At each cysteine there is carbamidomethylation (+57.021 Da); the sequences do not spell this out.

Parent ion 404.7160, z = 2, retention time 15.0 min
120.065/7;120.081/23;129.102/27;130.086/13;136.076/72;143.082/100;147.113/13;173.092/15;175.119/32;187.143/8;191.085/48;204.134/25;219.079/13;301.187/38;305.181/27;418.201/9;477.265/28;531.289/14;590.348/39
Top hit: SMIATTGK - firm
Elemental formula: C33H61N9O12S
Precursor error: +1.7 ppm
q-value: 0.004
Observed mass: 807.417 Da
Peptide ends: one end was not made by the enzyme
Order taken from the database: S1-M2, A4-T5
Ion assignments: 147.113: y1, 204.134: y2, 305.181: y3, 477.265: y5, 590.348: y6, 219.079: b2, 129.102: y1-H2O, 130.086: y1-NH3, 191.085: a2

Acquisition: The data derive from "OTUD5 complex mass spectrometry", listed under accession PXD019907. Sampled organism(s): Homo sapiens. Experimental condition: strain: Hep3B; material: nuclear extract; genotype: stable Flag-OTUD5 overexpression; treatment: bait: Flag-OTUD5; medium: DMEM with 10% FBS; extract: anti-Flag M2 immunoprecipitation. Enzyme: trypsin. Spectra were acquired by HCD fragmentation; the instrument was Q Exactive HF.